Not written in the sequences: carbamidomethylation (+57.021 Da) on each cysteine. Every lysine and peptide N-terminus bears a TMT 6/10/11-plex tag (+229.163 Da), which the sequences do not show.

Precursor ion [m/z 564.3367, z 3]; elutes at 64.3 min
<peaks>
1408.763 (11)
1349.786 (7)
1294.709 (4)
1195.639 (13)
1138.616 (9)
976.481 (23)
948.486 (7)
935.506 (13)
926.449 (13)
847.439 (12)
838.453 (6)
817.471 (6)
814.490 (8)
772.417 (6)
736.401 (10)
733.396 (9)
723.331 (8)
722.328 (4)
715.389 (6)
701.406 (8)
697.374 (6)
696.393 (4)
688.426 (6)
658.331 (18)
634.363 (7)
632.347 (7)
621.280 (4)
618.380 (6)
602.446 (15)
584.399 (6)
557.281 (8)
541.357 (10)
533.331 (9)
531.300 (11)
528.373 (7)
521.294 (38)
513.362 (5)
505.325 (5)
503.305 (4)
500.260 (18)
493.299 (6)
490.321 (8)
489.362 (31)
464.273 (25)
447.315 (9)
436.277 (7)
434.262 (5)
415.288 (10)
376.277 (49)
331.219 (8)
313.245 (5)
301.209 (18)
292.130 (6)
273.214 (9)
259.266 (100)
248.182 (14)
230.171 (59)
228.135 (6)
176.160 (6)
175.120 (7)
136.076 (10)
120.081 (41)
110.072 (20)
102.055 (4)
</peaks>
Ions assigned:
| m/z | ion |
|---|---|
| 376.277 | y1 |
| 489.362 | y2 |
| 602.446 | y3 |
| 531.300 | b3 |
| 632.347 | b4 |
| 733.396 | b5 |
| 847.439 | b6 |
| 976.481 | b7 |
| 715.389 | b5-H2O |
| 503.305 | a3 |
| 948.486 | a7 |
| 102.055 | imm(E) |
| 230.171 | whole tag |
Peptide: VSDTTNELLLK (99%)
Modifications: only the fixed ones
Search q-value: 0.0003
Protein: Uncharacterized protein YaaN (yaaN, P37535)
Protein's organism: Bacillus subtilis
Neutral mass: 1689.988 Da
Residues whose order the peaks leave open: V1-D3
Another precursor seems to contribute: TPIFEHTELFAR (3+, m/z 563.98): y1 175.120, b3 541.357, b4 688.426, y6 736.401, b5 817.471

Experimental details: Material from Bacillus subtilis PY79 was analysed. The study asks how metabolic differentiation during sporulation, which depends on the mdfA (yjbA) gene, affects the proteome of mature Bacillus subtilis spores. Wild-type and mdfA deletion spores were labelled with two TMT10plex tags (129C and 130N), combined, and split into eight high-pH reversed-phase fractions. Cleavage enzyme: trypsin. Spectra were acquired on Orbitrap Fusion.